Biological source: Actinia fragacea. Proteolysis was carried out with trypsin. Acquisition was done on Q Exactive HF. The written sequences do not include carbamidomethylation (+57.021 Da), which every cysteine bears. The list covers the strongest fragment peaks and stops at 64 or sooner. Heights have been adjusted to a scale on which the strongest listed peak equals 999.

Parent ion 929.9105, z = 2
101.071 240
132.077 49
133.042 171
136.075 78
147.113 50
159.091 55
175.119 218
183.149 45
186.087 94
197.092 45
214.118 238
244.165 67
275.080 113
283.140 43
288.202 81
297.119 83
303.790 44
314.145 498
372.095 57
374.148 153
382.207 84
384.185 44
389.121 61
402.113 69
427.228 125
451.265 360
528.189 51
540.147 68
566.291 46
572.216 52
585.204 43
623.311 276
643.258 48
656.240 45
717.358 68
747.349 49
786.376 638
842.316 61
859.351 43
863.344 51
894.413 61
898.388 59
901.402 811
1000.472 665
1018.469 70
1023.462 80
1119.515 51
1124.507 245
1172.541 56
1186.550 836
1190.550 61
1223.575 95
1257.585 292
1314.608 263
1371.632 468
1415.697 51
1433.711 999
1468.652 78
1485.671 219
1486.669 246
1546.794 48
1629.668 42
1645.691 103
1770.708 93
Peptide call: VNCNGGAWVDYGDYLR (0.99)
Monoisotopic mass: 1857.8104 Da | Explained intensity: 63% | Bonds covered: 14 of 15 | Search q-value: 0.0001 | From protein: Uncharacterized protein LOC116295620 isoform X3 (LOC116295620, A0A6P8HSK9) | Measured neutral mass: 1857.806 Da
Marked peaks:
ion	m/z
y1	175.119
y2	288.202
y3	451.265
y4	566.291
y5	623.311
y6	786.376
y7	901.402
y8	1000.472
y9	1186.550
y10	1257.585
y11	1314.608
y12	1371.632
y13	1485.671
y14	1645.691
b2	214.118
b3	374.148
b8	859.351
y13-NH3	1468.652
b2-NH3	197.092
b5-NH3	528.189
b6-NH3	585.204
b7-NH3	656.240
b8-NH3	842.316
internal-NC	275.080
internal-NCN	389.121
immonium C(cam)	133.042
immonium Y	136.075
immonium W	159.091
y13 M+1	1486.669
Apparently also in the isolation window: ANQLPLVTEFSDETAPK, 2+, precursor 930.47. Ions: y1 147.113, b2 186.087, y2 244.165, b3 314.145, b4 427.228, y7 747.349, y8 894.413, y9 1023.462, y10 1124.507, y11 1223.575, y13 1433.711, y14 1546.794